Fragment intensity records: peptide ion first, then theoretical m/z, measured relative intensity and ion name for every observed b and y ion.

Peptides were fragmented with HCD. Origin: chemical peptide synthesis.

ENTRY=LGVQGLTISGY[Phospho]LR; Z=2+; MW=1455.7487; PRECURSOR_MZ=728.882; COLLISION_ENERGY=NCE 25
mz | I(rel) | assignment
--- | --- | ---
171.11 | 4 | b2
175.12 | 5 | y1
270.18 | 13 | b3
288.20 | 4 | y2
398.24 | 23 | b4
455.26 | 14 | b5
531.23 | 3 | y3
568.35 | 17 | b6
588.25 | 27 | y4
594.29 | 31 | y10^2
643.83 | 11 | y11^2
669.39 | 10 | b7
672.34 | 4 | y12^2
675.29 | 86 | y5
782.48 | 7 | b8
788.37 | 46 | y6
869.51 | 3 | b9
889.42 | 100 | y7
1002.50 | 20 | y8
1059.52 | 81 | y9
1169.56 | 5 | b11
1187.58 | 3 | y10
1343.67 | 1 | y12
//

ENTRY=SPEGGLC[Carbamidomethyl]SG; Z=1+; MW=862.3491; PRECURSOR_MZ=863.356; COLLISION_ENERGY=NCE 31
mz | I(rel) | assignment
--- | --- | ---
185.09 | 28 | b2
314.13 | 30 | b3
323.10 | 71 | y3
371.16 | 16 | b4
428.18 | 67 | b5
436.19 | 8 | y4
493.21 | 3 | y5
541.26 | 100 | b6
550.23 | 21 | y6
701.29 | 33 | b7
776.32 | 34 | y8
788.32 | 10 | b8
//

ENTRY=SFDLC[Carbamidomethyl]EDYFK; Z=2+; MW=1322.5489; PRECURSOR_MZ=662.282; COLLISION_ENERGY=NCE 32
mz | I(rel) | assignment
--- | --- | ---
147.11 | 15 | y1
235.11 | 54 | b2
294.18 | 23 | y2
350.13 | 82 | b3
431.18 | 4 | y6^2
457.24 | 30 | y3
463.22 | 3 | b4
487.72 | 3 | y7^2
572.27 | 23 | y4
701.31 | 26 | y5
861.34 | 76 | y6
974.43 | 44 | y7
1089.46 | 100 | y8
1236.52 | 2 | y9
//

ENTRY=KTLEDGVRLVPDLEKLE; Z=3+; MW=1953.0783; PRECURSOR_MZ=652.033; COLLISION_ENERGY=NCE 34
mz | I(rel) | assignment
--- | --- | ---
148.06 | 59 | y1
230.15 | 24 | b2
261.14 | 100 | y2
343.23 | 6 | b3
389.24 | 59 | y3
422.23 | 12 | y7^2
450.25 | 12 | b8^2
506.79 | 6 | b9^2
518.28 | 12 | y4
556.33 | 41 | b10^2
587.30 | 24 | b5
631.37 | 12 | y5
662.37 | 82 | b12^2
684.40 | 18 | y12^2
718.91 | 47 | b13^2
741.91 | 12 | y13^2
783.43 | 100 | b14^2
806.43 | 18 | y14^2
843.45 | 18 | y7
847.48 | 24 | b15^2
862.98 | 24 | y15^2
913.50 | 24 | y16^2
1111.65 | 24 | b10
//

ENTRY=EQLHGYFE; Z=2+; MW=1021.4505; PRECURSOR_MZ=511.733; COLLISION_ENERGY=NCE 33
mz | I(rel) | assignment
--- | --- | ---
148.06 | 100 | y1
258.11 | 9 | b2
295.13 | 37 | y2
371.19 | 2 | b3
508.25 | 8 | b4
565.27 | 23 | b5
652.27 | 5 | y5
728.34 | 47 | b6
765.36 | 7 | y6
875.40 | 11 | b7
//

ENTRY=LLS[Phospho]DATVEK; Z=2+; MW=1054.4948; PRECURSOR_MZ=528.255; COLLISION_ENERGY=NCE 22
mz | I(rel) | assignment
--- | --- | ---
147.11 | 8 | y1
227.18 | 47 | b2
276.16 | 9 | y2
375.22 | 4 | y3
394.17 | 7 | b3
471.71 | 21 | y8^2
476.27 | 7 | y4
509.20 | 4 | b4
547.31 | 9 | y5
662.34 | 11 | y6
829.33 | 100 | y7
942.42 | 15 | y8
//

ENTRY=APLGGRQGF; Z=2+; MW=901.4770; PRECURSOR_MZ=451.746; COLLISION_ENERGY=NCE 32
mz | I(rel) | assignment
--- | --- | ---
166.09 | 2 | y1
169.10 | 22 | b2
282.18 | 2 | b3
339.20 | 1 | b4
367.70 | 2 | y7^2
416.23 | 45 | y8^2
564.29 | 7 | y5
621.31 | 100 | y6
734.39 | 84 | y7
831.45 | 8 | y8
//

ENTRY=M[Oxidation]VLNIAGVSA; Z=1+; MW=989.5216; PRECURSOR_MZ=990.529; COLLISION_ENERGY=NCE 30
mz | I(rel) | assignment
--- | --- | ---
247.11 | 54 | b2
360.20 | 60 | b3
474.24 | 98 | b4
517.30 | 7 | y6
587.32 | 100 | b5
658.36 | 11 | b6
715.38 | 16 | b7
814.45 | 15 | b8
//

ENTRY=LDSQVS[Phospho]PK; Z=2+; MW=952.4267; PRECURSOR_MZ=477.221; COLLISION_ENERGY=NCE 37
mz | I(rel) | assignment
--- | --- | ---
147.11 | 19 | y1
229.12 | 87 | b2
244.17 | 100 | y2
255.62 | 2 | y4^2
316.15 | 6 | b3
411.16 | 34 | y3
510.23 | 19 | y4
840.35 | 37 | y7
//

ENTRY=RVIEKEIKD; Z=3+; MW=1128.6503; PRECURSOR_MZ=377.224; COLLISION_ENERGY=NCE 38
mz | I(rel) | assignment
--- | --- | ---
134.04 | 35 | y1
256.18 | 100 | b2
262.14 | 62 | y2
369.26 | 70 | b3
375.22 | 10 | y3
378.22 | 13 | b6^2
498.30 | 58 | b4
504.27 | 4 | y4
626.40 | 27 | b5
632.36 | 3 | y5
755.44 | 21 | b6
//

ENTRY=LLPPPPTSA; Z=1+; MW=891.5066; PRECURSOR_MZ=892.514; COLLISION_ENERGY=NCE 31
mz | I(rel) | assignment
--- | --- | ---
227.18 | 2 | b2
375.19 | 7 | y4
421.28 | 2 | b4
472.24 | 59 | y5
569.29 | 42 | y6
666.35 | 100 | y7
//

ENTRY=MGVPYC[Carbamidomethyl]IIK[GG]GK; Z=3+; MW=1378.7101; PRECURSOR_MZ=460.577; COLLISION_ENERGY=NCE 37
mz | I(rel) | assignment
--- | --- | ---
147.11 | 7 | y1
189.07 | 29 | b2
204.13 | 25 | y2
288.14 | 18 | b3
385.19 | 21 | b4
446.27 | 100 | y3
546.80 | 4 | y8^2
548.25 | 9 | b5
559.36 | 61 | y4
672.44 | 24 | y5
708.28 | 4 | b6
832.47 | 15 | y6
995.53 | 6 | y7
//

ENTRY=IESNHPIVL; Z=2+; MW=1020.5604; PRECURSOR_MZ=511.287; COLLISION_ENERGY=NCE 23
mz | I(rel) | assignment
--- | --- | ---
132.10 | 36 | y1
231.17 | 37 | y2
243.13 | 63 | b2
330.17 | 2 | b3
339.66 | 1 | b6^2
396.21 | 36 | b7^2
441.31 | 13 | y4
445.74 | 55 | b8^2
454.75 | 2 | y8^2
578.37 | 4 | y5
581.27 | 14 | b5
678.32 | 5 | b6
692.41 | 3 | y6
779.44 | 100 | y7
791.40 | 73 | b7
890.47 | 76 | b8
908.48 | 42 | y8
//

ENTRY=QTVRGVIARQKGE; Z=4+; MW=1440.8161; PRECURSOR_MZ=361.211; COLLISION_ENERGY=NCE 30
mz | I(rel) | assignment
--- | --- | ---
148.06 | 40 | y1
205.08 | 30 | y2
344.69 | 20 | y6^2
370.56 | 12 | b10^3
371.89 | 100 | y10^3
401.23 | 67 | y7^2
404.91 | 60 | y11^3
413.25 | 6 | b11^3
432.26 | 45 | b12^3
438.59 | 35 | y12^3
450.77 | 6 | y8^2
479.28 | 16 | y9^2
555.33 | 24 | b10^2
617.34 | 9 | y5
688.37 | 43 | y6
801.46 | 17 | y7
//